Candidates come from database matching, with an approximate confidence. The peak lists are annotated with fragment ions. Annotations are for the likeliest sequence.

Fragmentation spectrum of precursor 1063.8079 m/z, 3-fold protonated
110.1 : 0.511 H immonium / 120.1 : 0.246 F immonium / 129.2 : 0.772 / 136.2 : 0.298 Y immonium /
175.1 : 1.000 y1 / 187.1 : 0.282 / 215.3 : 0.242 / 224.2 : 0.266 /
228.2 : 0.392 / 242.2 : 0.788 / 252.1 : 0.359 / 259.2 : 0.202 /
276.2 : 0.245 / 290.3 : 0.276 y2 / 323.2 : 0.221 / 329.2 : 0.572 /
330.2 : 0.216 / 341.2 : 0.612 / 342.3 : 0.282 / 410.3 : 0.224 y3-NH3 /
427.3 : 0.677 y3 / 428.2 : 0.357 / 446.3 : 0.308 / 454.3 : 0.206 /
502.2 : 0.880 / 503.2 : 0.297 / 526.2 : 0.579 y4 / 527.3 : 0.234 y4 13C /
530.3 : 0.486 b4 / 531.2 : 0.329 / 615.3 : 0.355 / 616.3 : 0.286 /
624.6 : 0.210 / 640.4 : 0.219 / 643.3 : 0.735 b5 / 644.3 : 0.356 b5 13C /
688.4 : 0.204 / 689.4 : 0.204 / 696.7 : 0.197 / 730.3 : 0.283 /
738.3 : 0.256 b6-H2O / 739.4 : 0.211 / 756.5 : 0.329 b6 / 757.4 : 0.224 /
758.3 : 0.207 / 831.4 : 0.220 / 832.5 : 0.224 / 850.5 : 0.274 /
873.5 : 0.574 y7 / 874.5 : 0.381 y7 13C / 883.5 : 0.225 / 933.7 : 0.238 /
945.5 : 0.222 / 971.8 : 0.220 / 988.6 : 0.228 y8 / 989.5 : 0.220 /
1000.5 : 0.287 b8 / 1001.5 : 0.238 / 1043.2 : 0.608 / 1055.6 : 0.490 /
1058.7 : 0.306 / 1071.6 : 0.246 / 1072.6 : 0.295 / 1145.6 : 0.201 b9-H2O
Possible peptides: {"YDNHLLEDYTEEEFKQM(ox)DSFIVHDR": 0.90}
Modifications: oxidation on M17 | Calculated monoisotopic mass: 3188.4033 Da | Error: -0.5 ppm | Explained intensity: 35% | Bonds covered: 10 of 24 | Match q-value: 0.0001 | Measured neutral mass: 3188.402 Da | Order taken from the database: Y1-H4, E7-D8, Y9-M17, S19-I21

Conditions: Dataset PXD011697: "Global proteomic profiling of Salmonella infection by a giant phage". The sample: organism: Salmonella enterica serovar Typhimurium; material: cells; medium: M9CA medium with glucose. Protease for the digest: trypsin. Acquired on Orbitrap Fusion Lumos. Fragment tolerance: 0.5 m/z.